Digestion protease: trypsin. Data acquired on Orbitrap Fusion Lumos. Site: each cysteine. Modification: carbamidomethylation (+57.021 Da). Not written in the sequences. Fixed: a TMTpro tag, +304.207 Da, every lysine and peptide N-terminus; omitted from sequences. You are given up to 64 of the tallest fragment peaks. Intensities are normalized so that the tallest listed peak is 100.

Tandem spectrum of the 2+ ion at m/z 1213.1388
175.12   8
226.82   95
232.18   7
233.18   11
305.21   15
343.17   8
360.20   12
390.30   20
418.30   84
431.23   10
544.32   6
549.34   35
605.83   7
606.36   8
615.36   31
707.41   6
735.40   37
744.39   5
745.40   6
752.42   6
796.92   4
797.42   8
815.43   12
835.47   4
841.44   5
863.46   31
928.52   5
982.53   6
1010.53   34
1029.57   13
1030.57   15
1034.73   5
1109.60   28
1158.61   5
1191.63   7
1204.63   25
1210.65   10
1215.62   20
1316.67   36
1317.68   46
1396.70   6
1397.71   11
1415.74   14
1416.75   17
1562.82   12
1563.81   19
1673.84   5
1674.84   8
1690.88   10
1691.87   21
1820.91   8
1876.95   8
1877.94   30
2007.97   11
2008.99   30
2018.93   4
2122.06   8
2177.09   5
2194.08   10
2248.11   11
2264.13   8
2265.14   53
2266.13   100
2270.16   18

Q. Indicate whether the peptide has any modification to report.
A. None.

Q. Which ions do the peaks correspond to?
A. [(175.12, "y1"), (360.20, "y3"), (431.23, "y4"), (544.32, "y5"), (615.36, "y6"), (744.39, "y7"), (815.43, "y8"), (928.52, "y9"), (1029.57, "y10"), (1158.61, "y11"), (1215.62, "y12"), (1316.67, "y13"), (1415.74, "y14"), (1562.82, "y15"), (1690.88, "y16"), (1876.95, "y18"), (2007.97, "y19"), (418.30, "b1"), (549.34, "b2"), (606.36, "b3"), (735.40, "b4"), (863.46, "b5"), (1010.53, "b6"), (1109.60, "b7"), (1210.65, "b8"), (1396.70, "b10"), (343.17, "y3-NH3"), (797.42, "y8-H2O"), (1673.84, "y16-NH3"), (390.30, "a1"), (707.41, "a4"), (835.47, "a5"), (982.53, "a6"), (1204.63, "p-NH3++"), (305.21, "intact tag"), (1030.57, "y10 isotope"), (1317.68, "y13 isotope"), (1416.75, "y14 isotope"), (1563.81, "y15 isotope"), (1674.84, "y16-NH3 isotope"), (1691.87, "y16 isotope")]

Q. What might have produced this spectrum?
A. LMGEQFVTGETIAEALANAR
ID confidence: very strong

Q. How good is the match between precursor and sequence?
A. Theory gives m/z 1213.1395; the error is then -0.5 ppm.

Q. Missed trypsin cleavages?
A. There are none.

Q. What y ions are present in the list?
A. y1, y3, y4, y5, y6, y7, y8, y9, y10, y11, y12, y13, y14, y15, y16, y18 and y19.